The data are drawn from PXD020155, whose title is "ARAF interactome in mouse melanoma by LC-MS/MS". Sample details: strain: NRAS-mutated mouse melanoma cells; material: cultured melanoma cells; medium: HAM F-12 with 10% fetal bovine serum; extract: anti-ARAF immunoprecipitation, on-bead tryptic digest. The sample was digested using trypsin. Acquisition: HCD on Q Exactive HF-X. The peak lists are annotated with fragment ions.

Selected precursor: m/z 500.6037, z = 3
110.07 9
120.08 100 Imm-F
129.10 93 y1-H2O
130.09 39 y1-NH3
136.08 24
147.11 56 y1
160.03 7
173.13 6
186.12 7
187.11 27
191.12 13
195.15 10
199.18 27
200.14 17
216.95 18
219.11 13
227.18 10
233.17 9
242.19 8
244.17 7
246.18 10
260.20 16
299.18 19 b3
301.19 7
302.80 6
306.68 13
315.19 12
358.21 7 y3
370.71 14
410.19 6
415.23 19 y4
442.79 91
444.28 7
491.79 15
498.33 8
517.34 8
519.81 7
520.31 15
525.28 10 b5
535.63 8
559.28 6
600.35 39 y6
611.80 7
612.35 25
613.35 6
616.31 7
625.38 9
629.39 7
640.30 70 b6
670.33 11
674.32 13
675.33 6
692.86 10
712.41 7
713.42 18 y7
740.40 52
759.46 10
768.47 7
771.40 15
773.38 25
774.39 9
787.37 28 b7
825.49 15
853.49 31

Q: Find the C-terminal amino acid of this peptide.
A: K = lysine.

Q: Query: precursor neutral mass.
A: (m/z − 1.00728) × 3 = 1498.789 Da.

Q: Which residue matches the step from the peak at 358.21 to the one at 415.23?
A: Between the peaks lies a gap of 57.02, matching glycine (G), for which the residue mass is 57.02.

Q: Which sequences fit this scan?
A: RAAPEDFLGKGPNK
Estimated probability: 99%

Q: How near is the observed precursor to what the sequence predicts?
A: 0.0 ppm, based on a calculated m/z of 500.6037.